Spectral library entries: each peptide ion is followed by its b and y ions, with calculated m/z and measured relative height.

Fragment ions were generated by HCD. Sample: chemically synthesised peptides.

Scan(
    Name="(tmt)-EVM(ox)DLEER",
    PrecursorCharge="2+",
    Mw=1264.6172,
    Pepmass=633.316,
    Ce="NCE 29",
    moz=[175.119, 304.162, 359.213, 458.281, 546.288, 605.317, 661.315, 720.344, 808.351, 833.428, 907.419, 962.470, 1091.513],
    abundance=[38, 100, 15, 9, 96, 6, 4, 69, 3, 12, 5, 59, 21],
    assignment=["y1+", "y2+", "b1+", "b2+", "y4+", "b3+", "y5+", "b4+", "y6+", "b5+", "y7+", "b6+", "b7+"]
)

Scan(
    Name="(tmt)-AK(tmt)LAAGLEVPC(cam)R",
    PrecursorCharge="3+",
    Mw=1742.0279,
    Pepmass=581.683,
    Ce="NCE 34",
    moz=[175.119, 301.207, 329.736, 335.150, 386.278, 421.797, 432.202, 457.315, 485.826, 531.271, 542.368, 606.889, 656.424, 658.465, 660.313, 721.921, 773.397, 784.965, 830.419, 842.586, 901.456, 972.493, 1085.577, 1212.772],
    abundance=[23, 5, 15, 1, 23, 39, 17, 25, 26, 28, 27, 100, 39, 1, 9, 6, 3, 4, 11, 1, 10, 6, 2, 1],
    assignment=["y1+", "b1+", "b2++", "y2+", "b3++", "b4++", "y3+", "b5++", "b6++", "y4+", "b7++", "b8++", "b9++", "b2+", "y5+", "y11++", "y6+", "b11++", "y7+", "b4+", "y8+", "y9+", "y10+", "b8+"]
)

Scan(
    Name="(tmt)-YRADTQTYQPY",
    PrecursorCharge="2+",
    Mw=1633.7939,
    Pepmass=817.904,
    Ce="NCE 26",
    moz=[182.081, 279.134, 407.193, 482.756, 533.280, 614.812, 678.841, 727.367, 735.399, 964.505, 1065.553, 1228.616, 1356.675],
    abundance=[3, 40, 2, 1, 4, 11, 100, 6, 8, 3, 5, 16, 55],
    assignment=["y1+", "y2+", "y3+", "b6++", "b7++", "b8++", "b9++", "b10++", "b4+", "b6+", "b7+", "b8+", "b9+"]
)

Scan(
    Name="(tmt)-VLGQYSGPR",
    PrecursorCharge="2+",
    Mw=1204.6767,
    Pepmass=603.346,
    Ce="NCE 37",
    moz=[175.119, 272.172, 329.193, 329.239, 416.225, 442.323, 499.344, 579.289, 627.403, 707.347, 764.369, 790.466, 877.453, 934.520],
    abundance=[18, 10, 10, 65, 9, 27, 17, 9, 60, 5, 42, 28, 100, 29],
    assignment=["y1+", "y2+", "y3+", "b1+", "y4+", "b2+", "b3+", "y5+", "b4+", "y6+", "y7+", "b5+", "y8+", "b7+"]
)

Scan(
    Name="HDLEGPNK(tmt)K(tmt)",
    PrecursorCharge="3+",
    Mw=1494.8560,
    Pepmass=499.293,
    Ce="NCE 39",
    moz=[253.093, 366.177, 367.270, 376.276, 472.818, 495.220, 501.329, 552.241, 565.850, 622.392, 679.906],
    abundance=[82, 10, 4, 14, 24, 9, 100, 3, 61, 96, 95],
    assignment=["b2+", "b3+", "y2++", "y1+", "y4++", "b4+", "y5++", "b5+", "y6++", "y7++", "y8++"]
)

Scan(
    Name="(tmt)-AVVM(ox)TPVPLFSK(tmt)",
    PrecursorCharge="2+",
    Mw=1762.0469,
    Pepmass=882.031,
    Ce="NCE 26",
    moz=[301.207, 376.276, 400.276, 463.308, 499.344, 508.821, 610.376, 646.380, 747.427, 820.513, 919.581, 943.548, 1016.634, 1117.682, 1153.685, 1264.717, 1300.754, 1363.786, 1462.854],
    abundance=[24, 96, 52, 20, 52, 3, 15, 32, 64, 76, 5, 47, 100, 37, 9, 27, 12, 27, 10],
    assignment=["b1+", "y1+", "b2+", "y2+", "b3+", "y7++", "y3+", "b4+", "b5+", "y5+", "y6+", "b7+", "y7+", "y8+", "b9+", "y9+", "b10+", "y10+", "y11+"]
)

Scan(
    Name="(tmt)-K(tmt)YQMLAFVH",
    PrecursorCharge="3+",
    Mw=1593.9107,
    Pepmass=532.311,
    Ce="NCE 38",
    moz=[156.077, 255.145, 294.218, 375.749, 439.779, 505.299, 561.841, 587.428, 597.359, 670.894, 720.428, 878.550, 1009.591, 1122.675, 1193.712],
    abundance=[100, 7, 3, 2, 23, 43, 58, 1, 71, 11, 1, 1, 1, 1, 3],
    assignment=["y1+", "y2+", "b1++", "b2++", "b3++", "b4++", "b5++", "b1+", "b6++", "b7++", "b8++", "b3+", "b4+", "b5+", "b6+"]
)

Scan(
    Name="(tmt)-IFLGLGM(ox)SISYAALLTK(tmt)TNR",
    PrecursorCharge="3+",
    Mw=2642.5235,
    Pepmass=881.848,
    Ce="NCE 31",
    moz=[175.119, 343.254, 424.761, 490.323, 603.407, 773.512, 848.515, 936.017, 961.599, 1021.069, 1074.683, 1077.611, 1145.720, 1151.146, 1216.757, 1235.213],
    abundance=[14, 100, 14, 29, 29, 29, 29, 14, 29, 43, 29, 14, 29, 43, 14, 14],
    assignment=["y1+", "b1+", "y5++", "b2+", "b3+", "b5+", "y5+", "y15++", "y6+", "y17++", "y7+", "y18++", "y8+", "y19++", "y9+", "b19++"]
)